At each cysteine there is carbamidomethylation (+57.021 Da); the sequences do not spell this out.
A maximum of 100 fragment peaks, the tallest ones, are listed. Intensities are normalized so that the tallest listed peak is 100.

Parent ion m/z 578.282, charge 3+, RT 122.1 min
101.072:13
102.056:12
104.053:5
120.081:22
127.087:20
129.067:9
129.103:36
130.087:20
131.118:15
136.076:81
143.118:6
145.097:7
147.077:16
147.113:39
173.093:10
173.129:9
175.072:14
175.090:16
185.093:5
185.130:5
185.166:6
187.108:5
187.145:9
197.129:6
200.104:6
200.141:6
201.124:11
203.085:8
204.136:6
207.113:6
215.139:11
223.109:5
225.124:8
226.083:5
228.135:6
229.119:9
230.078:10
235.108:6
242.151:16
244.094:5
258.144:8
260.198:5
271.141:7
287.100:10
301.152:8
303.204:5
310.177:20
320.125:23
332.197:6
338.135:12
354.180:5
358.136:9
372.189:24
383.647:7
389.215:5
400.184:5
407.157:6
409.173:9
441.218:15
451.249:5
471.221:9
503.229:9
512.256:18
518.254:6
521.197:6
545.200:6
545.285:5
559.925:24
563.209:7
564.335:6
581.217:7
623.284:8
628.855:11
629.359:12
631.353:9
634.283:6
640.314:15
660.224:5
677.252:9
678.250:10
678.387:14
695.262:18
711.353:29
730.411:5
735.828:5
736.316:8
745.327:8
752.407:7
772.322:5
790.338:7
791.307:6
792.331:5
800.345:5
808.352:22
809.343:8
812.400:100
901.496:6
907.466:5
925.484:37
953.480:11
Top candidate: SSYAGDNIITAQAMYK, probability 0.99
Formula: C75H117N19O26S | Calculated mass: 1731.8138 Da | Share of listed intensity explained: 64% | Bonds covered: 13 of 15 | Protein: Claudin-7 (CLDN7, O95471) | Location: 33-48 | Observed mass: 1731.824 Da
Fragment ions:
147.113 y1+
310.177 y2+
441.218 y3+
512.256 y4+
640.314 y5+
711.353 y6+
812.400 y7+
925.484 y8+
175.072 b2+
338.135 b3+
409.173 b4+
581.217 b6+
695.262 b7+
808.352 b8+
129.103 y1-H2O+
130.087 y1-NH3+
623.284 y5-NH3+
907.466 y8-H2O+
320.125 b3-H2O+
563.209 b6-H2O+
677.252 b7-H2O+
790.338 b8-H2O+
147.077 a2+
129.067 int. AG
145.097 int. TA-CO
173.093 int. TA
175.090 int. AM-CO
187.145 int. IT-CO
197.129 int. IT-H2O
200.104 int. AQ
200.141 int. NI-CO
203.085 int. AM
207.113 int. YA-CO
215.139 int. IT
228.135 int. NI
230.078 int. DN
235.108 int. YA
244.094 int. AGD
271.141 int. AQA
287.100 int. GDN
301.152 int. TAQ
358.136 int. AGDN
372.189 int. TAQA
400.184 int. GDNI
407.157 int. YAGD
101.072 Q immonium
104.053 M immonium
136.076 Y immonium

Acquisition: Taxonomy: Homo sapiens. Fragmented by HCD.